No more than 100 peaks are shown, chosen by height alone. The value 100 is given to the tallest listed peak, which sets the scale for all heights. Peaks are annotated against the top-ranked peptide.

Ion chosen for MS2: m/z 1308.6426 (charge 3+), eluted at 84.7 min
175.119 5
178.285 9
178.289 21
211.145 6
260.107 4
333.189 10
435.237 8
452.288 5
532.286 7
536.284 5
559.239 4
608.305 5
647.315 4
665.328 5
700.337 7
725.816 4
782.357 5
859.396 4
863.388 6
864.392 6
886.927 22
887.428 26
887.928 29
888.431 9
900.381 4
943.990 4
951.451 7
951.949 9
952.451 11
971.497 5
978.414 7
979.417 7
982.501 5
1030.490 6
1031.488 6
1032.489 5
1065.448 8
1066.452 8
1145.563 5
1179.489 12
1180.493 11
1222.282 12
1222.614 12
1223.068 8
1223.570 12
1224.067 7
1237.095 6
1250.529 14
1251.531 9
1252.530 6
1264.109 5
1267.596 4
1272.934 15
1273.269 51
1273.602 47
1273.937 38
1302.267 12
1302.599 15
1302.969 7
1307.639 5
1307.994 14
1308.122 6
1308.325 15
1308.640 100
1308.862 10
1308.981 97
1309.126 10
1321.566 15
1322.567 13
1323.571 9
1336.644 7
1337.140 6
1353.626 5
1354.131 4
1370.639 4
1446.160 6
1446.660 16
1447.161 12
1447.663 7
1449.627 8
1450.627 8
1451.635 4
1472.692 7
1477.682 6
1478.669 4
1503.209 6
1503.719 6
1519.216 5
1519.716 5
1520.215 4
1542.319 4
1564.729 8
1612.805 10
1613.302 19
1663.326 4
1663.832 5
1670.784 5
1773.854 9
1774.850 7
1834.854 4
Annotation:
175.12 y1 +R
435.24 y3 +PY
536.28 y4 +T
665.33 y5 +E
982.50 y8 +GFL
1145.56 y9 +Y
1370.64 y11 +NE[Dehydrated]
1670.78 y14 +AQT
1612.81 y29++
1663.33 y30++ +T
1222.28 y33+++ +PIE
260.11 b2 +VC[Carbamidomethyl]
700.34 b6
647.32 y5-H2O
1353.63 y11-NH3
1302.97 parent-NH3+++
1308.64 parent+++
1222.61 y33+++ isotope
1308.98 parent+++ isotope
1613.30 y29++ isotope
1663.83 y30++ isotope
Leading candidate: VC[Carbamidomethyl]PIETPEGPNIGLINSLSVYAQTNE[Dehydrated]YGFLETPYR
Probability correct: 0.35
Precursor neutral mass: 3922.906 Da

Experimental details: Sample: Escherichia coli. Sample details: fraction: peptide SEC fraction 5. Proteins were proteolysed with trypsin. Setup: Orbitrap Fusion Lumos, HCD.